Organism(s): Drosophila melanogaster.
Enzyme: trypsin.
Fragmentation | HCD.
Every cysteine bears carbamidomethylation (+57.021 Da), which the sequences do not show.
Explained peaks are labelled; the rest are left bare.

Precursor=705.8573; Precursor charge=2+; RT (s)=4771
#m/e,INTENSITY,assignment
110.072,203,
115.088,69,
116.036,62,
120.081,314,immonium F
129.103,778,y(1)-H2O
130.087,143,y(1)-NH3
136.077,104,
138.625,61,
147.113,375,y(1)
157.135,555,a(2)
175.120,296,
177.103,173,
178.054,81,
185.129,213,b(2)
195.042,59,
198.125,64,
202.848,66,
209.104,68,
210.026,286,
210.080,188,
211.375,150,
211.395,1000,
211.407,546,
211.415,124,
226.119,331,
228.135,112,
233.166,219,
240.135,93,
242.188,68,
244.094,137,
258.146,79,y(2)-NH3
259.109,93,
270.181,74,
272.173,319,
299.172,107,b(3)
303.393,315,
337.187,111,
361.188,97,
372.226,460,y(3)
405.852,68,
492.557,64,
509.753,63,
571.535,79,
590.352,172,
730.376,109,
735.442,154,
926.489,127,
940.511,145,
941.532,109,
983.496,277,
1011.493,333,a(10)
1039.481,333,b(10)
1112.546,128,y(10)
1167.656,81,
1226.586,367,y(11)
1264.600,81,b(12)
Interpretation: AINEGGFQSLPQK with a sodium ion in place of a proton (+21.982 Da) (unlocalised) (tentative)
Precursor neutral mass: 1409.700 Da